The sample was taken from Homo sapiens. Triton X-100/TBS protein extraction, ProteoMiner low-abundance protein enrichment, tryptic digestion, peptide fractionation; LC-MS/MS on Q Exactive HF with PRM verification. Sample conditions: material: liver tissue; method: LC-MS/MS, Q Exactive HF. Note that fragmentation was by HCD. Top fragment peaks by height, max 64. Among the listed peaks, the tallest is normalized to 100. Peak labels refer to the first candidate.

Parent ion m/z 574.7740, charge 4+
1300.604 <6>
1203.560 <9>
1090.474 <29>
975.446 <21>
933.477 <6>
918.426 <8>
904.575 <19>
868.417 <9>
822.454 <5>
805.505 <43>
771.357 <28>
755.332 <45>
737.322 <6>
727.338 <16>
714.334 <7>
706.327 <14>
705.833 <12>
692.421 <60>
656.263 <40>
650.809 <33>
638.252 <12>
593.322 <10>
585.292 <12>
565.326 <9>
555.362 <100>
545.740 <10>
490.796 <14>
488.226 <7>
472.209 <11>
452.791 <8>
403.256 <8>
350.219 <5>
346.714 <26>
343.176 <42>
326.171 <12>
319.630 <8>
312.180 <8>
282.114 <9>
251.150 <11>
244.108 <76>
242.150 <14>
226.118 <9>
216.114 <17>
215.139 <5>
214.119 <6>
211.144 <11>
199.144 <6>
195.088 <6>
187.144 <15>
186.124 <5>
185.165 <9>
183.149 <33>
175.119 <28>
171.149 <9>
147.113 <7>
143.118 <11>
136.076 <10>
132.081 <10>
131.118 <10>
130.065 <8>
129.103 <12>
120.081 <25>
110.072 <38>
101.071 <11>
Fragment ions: y1 (175.119), y2 (312.180), y3 (472.209), y4 (585.292), y5 (714.334), y6 (771.357), y7 (918.426), y8 (975.446), y8^2 (488.226), y9 (1090.474), y9^2 (545.740), y10 (1203.560), y11 (1300.604), y11^2 (650.809), b2 (195.088), b7 (656.263), b8 (755.332), b9 (868.417), y12-18^2 (705.833), y12-17^2 (706.327), b7-18 (638.252), b7-18^2 (319.630), b8-18 (737.322), a8 (727.338), PLD internal (326.171), imm. Q (101.071), imm. H (110.072), imm. F (120.081)
Candidate: HGESSTGVLQPLDGFGELC[Carbamidomethyl]HR, 99%
Modifications: carbamidomethylation on C19
Theoretical neutral mass: 2295.0702 Da
Precursor error: -1.5 ppm
Matched intensity: 42%
From protein: Alanine--glyoxylate aminotransferase (AGXT, P21549)
Protein's organism: Homo sapiens
Stretches of unproven order: H1-G2, E3-G7
Likely co-fragmented peptide: GWVIHPLGLR, 2+, precursor 574.34. Ions: b2 (244.108), b3 (343.176), y5 (555.362), b5 (593.322), y6 (692.421), y7 (805.505), y8 (904.575)